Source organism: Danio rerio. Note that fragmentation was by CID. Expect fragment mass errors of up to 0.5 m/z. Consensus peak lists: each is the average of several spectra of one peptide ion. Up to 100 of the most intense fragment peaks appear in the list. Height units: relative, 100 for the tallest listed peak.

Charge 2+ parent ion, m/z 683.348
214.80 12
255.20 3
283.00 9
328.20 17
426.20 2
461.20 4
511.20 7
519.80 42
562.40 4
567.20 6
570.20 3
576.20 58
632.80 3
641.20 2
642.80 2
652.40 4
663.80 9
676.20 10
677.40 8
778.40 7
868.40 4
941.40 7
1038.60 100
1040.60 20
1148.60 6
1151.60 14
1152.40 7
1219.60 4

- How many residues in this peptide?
  Its length is 12 residues.

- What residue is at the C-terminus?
  K, that is, lysine.

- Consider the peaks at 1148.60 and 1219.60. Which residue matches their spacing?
  The distance between the peaks is 71.00, which fits the residue mass of alanine (A), 71.04.

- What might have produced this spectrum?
  TLLPYTDTNEAK (near certain)

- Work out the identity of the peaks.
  [(461.20, "y4"), (562.40, "y5 +T"), (778.40, "y7 +TD"), (941.40, "y8 +Y"), (1038.60, "y9 +P"), (519.80, "y9++"), (1151.60, "y10 +L"), (576.20, "y10++"), (632.80, "y11++ +L"), (328.20, "b3 +TLL"), (1148.60, "b10"), (1219.60, "b11 +A"), (570.20, "b5-H2O"), (1152.40, "y10 M+1")]

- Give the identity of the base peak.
  The ion y9 gives the peak at m/z 1038.60; it corresponds to the last 9 residues (PYTDTNEAK), charge 1+.

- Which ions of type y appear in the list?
  y4, y5, y7, y8, y9, y10 and y11.